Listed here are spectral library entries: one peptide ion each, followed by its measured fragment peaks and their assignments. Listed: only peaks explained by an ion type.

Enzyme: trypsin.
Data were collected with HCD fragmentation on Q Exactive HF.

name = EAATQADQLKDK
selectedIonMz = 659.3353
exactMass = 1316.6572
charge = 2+
| m/z | relative abundance | label |
| :-: | :-: | :-: |
| 101.071 | 37 | imm Q |
| 129.102 | 100 | y1-H2O |
| 130.086 | 31 | y1-NH3 |
| 147.112 | 52 | y1 |
| 173.091 | 57 | a2 |
| 183.076 | 27 | b2-H2O |
| 201.086 | 59 | b2 |
| 244.128 | 18 | a3 |
| 254.112 | 20 | b3-H2O |
| 262.139 | 36 | y2 |
| 272.121 | 18 | b3 |
| 355.159 | 22 | b4-H2O |
| 390.235 | 21 | y3 |
| 650.328 | 18 | prec-H2O^2+ |
| 817.440 | 44 | y7 |
| 927.482 | 29 | y8-H2O |
| 1046.543 | 19 | y9 |
P(correct): 0.99